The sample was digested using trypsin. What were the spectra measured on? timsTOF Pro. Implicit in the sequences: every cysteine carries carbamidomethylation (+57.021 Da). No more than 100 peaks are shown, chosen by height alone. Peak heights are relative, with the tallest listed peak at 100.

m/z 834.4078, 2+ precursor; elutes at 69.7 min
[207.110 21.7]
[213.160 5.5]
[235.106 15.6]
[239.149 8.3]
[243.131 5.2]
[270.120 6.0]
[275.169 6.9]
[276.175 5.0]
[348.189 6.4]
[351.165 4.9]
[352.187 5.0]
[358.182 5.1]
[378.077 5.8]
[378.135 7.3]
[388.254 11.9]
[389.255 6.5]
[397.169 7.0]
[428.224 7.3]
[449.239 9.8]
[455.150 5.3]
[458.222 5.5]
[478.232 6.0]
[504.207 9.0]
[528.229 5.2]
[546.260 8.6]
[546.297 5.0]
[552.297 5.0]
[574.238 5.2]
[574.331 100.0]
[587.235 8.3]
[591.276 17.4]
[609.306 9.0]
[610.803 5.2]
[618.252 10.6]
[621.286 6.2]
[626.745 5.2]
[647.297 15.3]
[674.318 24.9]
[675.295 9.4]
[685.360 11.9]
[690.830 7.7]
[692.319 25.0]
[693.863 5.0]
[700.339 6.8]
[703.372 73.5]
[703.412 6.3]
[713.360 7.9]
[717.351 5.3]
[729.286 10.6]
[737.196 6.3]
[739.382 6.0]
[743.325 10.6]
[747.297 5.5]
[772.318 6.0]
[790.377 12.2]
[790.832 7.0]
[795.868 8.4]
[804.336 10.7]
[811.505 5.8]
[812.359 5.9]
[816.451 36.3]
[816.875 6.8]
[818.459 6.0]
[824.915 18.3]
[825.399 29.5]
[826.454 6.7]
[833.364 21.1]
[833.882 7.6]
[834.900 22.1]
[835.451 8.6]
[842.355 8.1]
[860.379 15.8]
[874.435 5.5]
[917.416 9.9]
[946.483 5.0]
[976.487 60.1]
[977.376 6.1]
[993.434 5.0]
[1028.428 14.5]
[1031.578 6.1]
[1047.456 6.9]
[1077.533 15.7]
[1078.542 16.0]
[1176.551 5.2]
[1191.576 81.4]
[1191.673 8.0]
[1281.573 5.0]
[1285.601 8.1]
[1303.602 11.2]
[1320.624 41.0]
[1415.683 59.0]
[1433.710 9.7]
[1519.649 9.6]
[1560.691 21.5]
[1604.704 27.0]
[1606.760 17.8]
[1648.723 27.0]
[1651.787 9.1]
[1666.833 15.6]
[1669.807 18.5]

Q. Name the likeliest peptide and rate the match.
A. AYLENTCIEWLQK - 99%

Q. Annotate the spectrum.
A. 574.331: y4, 1191.576: y9, 703.372: y5, 976.487: y7, 1415.683: y11-H2O, 1320.624: y10, 816.451: y6, 825.399: p-H2O²⁺, 692.319: b6, 674.318: b6-H2O, 207.110: a2, 591.276: b5, 1078.542: y8 M+1, 1077.533: y8, 235.106: b2, 790.377: y12-NH3²⁺, 388.254: y3, 685.360: y5-H2O, 1303.602: y10-NH3, 1433.710: y11, 675.295: b6-NH3, 504.207: TCIE internal, 428.224: WLQ internal, 275.169: y2, 389.255: y3 M+1, 348.189: b3, 458.222: LENT internal, 717.351: y11²⁺, 243.131: LE internal

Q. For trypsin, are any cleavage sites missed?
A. It has none.

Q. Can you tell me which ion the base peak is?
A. m/z 574.331 = y4; the last 4 residues (WLQK), charge 1+.

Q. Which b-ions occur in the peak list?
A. b2, b3, b5 and b6.

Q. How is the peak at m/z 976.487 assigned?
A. The peak at m/z 976.487 belongs to y7, i.e. the last 7 residues (CIEWLQK), charge 1+.